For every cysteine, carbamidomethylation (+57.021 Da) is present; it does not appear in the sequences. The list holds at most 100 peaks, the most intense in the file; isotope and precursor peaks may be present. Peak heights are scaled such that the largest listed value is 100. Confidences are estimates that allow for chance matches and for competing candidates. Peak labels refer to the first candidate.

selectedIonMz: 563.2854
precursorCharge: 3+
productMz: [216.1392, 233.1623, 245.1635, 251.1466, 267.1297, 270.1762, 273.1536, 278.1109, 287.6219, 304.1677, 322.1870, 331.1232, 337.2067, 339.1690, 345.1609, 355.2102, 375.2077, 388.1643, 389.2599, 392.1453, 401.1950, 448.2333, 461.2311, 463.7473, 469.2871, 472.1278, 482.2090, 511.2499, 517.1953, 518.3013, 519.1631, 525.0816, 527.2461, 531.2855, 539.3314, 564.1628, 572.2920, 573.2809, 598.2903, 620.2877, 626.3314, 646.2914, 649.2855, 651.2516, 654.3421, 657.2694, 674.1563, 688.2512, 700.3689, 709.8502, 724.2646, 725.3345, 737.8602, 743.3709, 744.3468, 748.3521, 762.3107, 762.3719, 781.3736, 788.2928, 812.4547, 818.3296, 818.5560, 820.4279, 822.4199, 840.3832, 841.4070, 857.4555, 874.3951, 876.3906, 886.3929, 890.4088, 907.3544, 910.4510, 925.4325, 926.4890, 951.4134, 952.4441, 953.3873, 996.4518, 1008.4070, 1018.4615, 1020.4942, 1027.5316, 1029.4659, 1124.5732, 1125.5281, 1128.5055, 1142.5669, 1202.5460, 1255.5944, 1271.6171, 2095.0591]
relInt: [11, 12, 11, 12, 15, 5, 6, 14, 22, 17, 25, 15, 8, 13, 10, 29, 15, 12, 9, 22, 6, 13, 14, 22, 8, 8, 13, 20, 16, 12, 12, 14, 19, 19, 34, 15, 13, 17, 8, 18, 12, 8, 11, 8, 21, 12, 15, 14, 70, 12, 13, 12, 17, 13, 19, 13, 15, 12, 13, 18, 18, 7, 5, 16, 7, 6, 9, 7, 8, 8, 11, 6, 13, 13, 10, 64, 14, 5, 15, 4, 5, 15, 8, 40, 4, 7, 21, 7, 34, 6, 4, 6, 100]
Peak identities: y3 +HAK at 355.2102; y5 +AI at 539.3314; y7 +LC at 812.4547; y8 +N at 926.4890; y8²⁺ at 463.7473; y9 +T at 1027.5316; y10 +D at 1142.5669; y11 +E at 1271.6171; y12²⁺ +F at 709.8502; b3 +VGL at 270.1762; b7 at 762.3719; y10-H2O at 1124.5732; y10-NH3 at 1125.5281; b7-H2O at 744.3468; b11-H2O at 1202.5460; internal AIH at 322.1870; internal DTN at 331.1232; internal LCA at 345.1609; internal NLC at 388.1643; internal FED at 392.1453
Interpretation: VGLFEDTNLCAIHAK (99%)
Mods: only the fixed ones
Mass error: -3.3 ppm
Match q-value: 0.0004
Residues whose order the peaks leave open: V1-L3, L9-C10, A11-I12, H13-K15

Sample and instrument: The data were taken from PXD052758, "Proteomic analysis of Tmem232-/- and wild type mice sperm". Sample source (organism): Mus musculus. Sample conditions: material: sperm from caudal epididymis; time: 8 weeks old; multiplexed genotypes: Tmem232 knockout and wild type. The proteins underwent trypsin digestion. The spectra were recorded on timsTOF Pro. Where isotope peaks gave a fragment's charge, it was converted to its singly charged m/z.